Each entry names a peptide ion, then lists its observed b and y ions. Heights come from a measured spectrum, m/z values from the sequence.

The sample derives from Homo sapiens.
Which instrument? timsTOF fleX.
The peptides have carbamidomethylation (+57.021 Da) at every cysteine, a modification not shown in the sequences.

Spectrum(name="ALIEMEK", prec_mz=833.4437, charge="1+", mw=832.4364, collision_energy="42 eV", peak_mz=[276.155, 407.196, 427.255, 536.238, 558.296, 649.323, 687.338, 762.407], ab=[49, 51, 48, 86, 44, 58, 100, 74], ann=["y2", "y3", "b4", "y4", "b5", "y5", "b6", "y6"])

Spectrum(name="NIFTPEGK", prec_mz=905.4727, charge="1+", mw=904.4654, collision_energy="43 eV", peak_mz=[430.230, 476.250, 531.277, 678.346, 702.346, 759.367], ab=[100, 41, 76, 40, 22, 18], ann=["y4", "b4", "y5", "y6", "b6", "b7"])

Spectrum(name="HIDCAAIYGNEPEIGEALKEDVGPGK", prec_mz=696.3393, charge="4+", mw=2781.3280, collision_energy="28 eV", peak_mz=[263.608, 334.645, 358.208, 366.177, 391.187, 415.224, 457.277, 472.718, 501.229, 526.208, 572.304, 597.245, 600.317, 622.772, 656.859, 668.282, 671.298, 701.346, 721.380, 769.907, 781.366, 829.441, 834.428, 891.449, 919.960, 942.525, 944.429, 1001.451, 1001.492, 1013.563, 1058.034, 1142.605, 1199.627, 1244.536, 1312.711], ab=[13, 28, 11, 9, 33, 19, 12, 18, 19, 18, 18, 23, 13, 17, 12, 88, 8, 14, 20, 73, 100, 14, 18, 18, 71, 23, 16, 15, 33, 14, 13, 15, 12, 11, 13], ann=["b4 2+", "b6 2+", "y4", "b3", "b7 2+", "y8 2+", "y5", "b8 2+", "b9 2+", "b4", "y6", "b5", "y12 2+", "b11 2+", "y13 2+", "b6", "b12 2+", "y7", "y14 2+", "y15 2+", "b7", "y8", "y16 2+", "y17 2+", "y18 2+", "y9", "b8", "b9", "y19 2+", "y10", "y20 2+", "y11", "y12", "b11", "y13"])

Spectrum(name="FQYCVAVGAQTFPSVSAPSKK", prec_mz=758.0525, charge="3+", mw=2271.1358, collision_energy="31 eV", peak_mz=[276.134, 459.293, 524.295, 574.819, 599.228, 617.362, 698.297, 702.878, 752.412, 769.334, 787.930, 803.462, 837.465, 868.402, 900.515, 917.480, 925.424, 996.461, 999.012, 1047.583, 1063.041, 1124.519, 1225.567, 1372.635], ab=[100, 39, 41, 60, 16, 19, 53, 36, 60, 32, 64, 34, 55, 35, 90, 54, 46, 25, 90, 39, 40, 26, 34, 51], ann=["b2", "y4", "y10 2+", "y11 2+", "b4", "y6", "b5", "y14 2+", "y15 2+", "b6", "y16 2+", "y8", "y17 2+", "b7", "y9", "y18 2+", "b8", "b9", "y19 2+", "y10", "y20 2+", "b10", "b11", "b12"])

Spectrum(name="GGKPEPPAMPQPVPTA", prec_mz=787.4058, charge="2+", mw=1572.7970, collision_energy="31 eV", peak_mz=[288.155, 469.241, 484.277, 709.388, 734.383, 840.428, 865.424, 1090.535, 1286.656, 1331.666], ab=[100, 28, 74, 25, 85, 7, 53, 45, 24, 38], ann=["y3", "b5", "y5", "y7", "b8", "y8", "b9", "b11", "b13", "y13"])

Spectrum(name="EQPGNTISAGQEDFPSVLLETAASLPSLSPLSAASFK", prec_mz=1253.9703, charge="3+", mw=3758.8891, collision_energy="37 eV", peak_mz=[452.250, 610.320, 740.357, 820.456, 827.389, 907.488, 1083.506, 1204.657, 1317.741], ab=[52, 77, 59, 26, 73, 49, 13, 100, 60], ann=["y4", "y6", "b7", "y8", "b8", "y9", "b11", "y12", "y13"])

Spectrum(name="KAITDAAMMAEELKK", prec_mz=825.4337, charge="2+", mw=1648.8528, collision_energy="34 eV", peak_mz=[414.271, 517.334, 529.298, 600.335, 671.372, 717.414, 802.413, 848.455, 1004.490, 1050.532, 1121.569, 1236.596, 1262.576, 1375.660], ab=[83, 76, 65, 53, 83, 47, 77, 25, 64, 27, 27, 100, 33, 55], ann=["b4", "y4", "b5", "b6", "b7", "y6", "b8", "y7", "b10", "y9", "y10", "y11", "b12", "b13"])

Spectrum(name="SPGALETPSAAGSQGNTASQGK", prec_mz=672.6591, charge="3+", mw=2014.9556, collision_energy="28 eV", peak_mz=[204.134, 419.225, 445.720, 489.236, 490.262, 517.747, 553.265, 555.277, 591.310, 656.325, 705.353, 762.374, 795.871, 840.410, 890.433, 911.447, 977.465, 982.484, 1034.486, 1039.505, 1105.523, 1126.537, 1176.560, 1254.596], ab=[64, 49, 61, 92, 37, 83, 57, 24, 55, 97, 100, 89, 61, 59, 82, 90, 9, 50, 67, 54, 28, 58, 59, 45], ann=["y2", "y4", "y9 2+", "y10 2+", "y5", "y11 2+", "y12 2+", "b6", "y6", "b7", "y7", "y8", "y17 2+", "b9", "y9", "b10", "y10", "b11", "y11", "b12", "y12", "b13", "y13", "b14"])

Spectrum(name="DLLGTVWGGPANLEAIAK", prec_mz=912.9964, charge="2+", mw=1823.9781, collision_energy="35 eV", peak_mz=[218.150, 229.118, 399.224, 500.271, 599.340, 644.398, 758.441, 785.419, 842.441, 899.462, 926.531, 983.552, 1040.573, 1067.552, 1226.653, 1294.679, 1325.721, 1483.790], ab=[50, 22, 33, 49, 100, 18, 50, 48, 18, 35, 20, 40, 43, 17, 36, 8, 31, 28], ann=["y2", "b2", "b4", "b5", "b6", "y6", "y7", "b7", "b8", "b9", "y9", "y10", "y11", "b11", "y12", "b13", "y13", "y15"])

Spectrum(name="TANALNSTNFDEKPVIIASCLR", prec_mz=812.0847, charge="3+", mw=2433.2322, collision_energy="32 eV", peak_mz=[287.135, 358.172, 471.256, 514.800, 535.266, 585.299, 606.303, 643.368, 672.331, 700.882, 703.831, 719.387, 831.438, 832.471, 858.434, 881.961, 914.976, 925.477, 982.499, 1028.592, 1039.041, 1074.560, 1131.581], ab=[100, 35, 45, 54, 31, 98, 41, 34, 48, 51, 62, 7, 63, 33, 48, 55, 46, 60, 89, 33, 45, 42, 38], ann=["b3", "b4", "b5", "y9 2+", "y4", "b6", "y5", "y11 2+", "b7", "y12 2+", "b13 2+", "y6", "y14 2+", "y7", "b16 2+", "y15 2+", "b17 2+", "y16 2+", "y17 2+", "y9", "y18 2+", "y19 2+", "y20 2+"])